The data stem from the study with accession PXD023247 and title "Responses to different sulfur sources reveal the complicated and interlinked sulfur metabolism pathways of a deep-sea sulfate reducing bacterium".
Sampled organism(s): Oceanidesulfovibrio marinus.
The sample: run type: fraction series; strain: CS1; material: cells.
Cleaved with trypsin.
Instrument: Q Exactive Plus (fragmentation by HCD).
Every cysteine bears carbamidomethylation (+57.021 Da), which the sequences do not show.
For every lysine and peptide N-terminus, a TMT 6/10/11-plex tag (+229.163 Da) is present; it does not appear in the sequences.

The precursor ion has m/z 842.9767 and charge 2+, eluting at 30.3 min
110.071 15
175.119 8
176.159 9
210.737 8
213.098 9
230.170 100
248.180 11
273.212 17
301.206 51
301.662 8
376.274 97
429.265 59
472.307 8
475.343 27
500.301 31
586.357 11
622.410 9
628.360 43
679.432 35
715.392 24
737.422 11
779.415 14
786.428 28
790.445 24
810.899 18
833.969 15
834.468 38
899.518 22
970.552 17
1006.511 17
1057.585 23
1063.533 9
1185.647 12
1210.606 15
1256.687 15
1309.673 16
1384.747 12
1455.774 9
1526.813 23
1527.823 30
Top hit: AQAQSAGYGFVK
How sure: very high
Next best: nothing close
Modifications: only the fixed ones; Theoretical neutral mass: 1683.9350 Da; Backbone bonds with an ion: 10 of 11; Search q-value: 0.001; Measured neutral mass: 1683.939 Da; Peptide ends: one end was not made by the enzyme; Order not shown by the fragments: G7-Y8
Peak annotations: 230.170 tag ion; 273.212 a1; 301.206 b1; 376.274 y1; 429.265 b2; 472.307 a3; 475.343 y2; 500.301 b3; 622.410 y3; 628.360 b4; 679.432 y4; 715.392 b5; 786.428 b6; 833.969 precursor-H2O++; 899.518 y6; 970.552 y7; 1006.511 b8; 1057.585 y8; 1063.533 b9; 1185.647 y9; 1210.606 b10; 1256.687 y10; 1309.673 b11; 1384.747 y11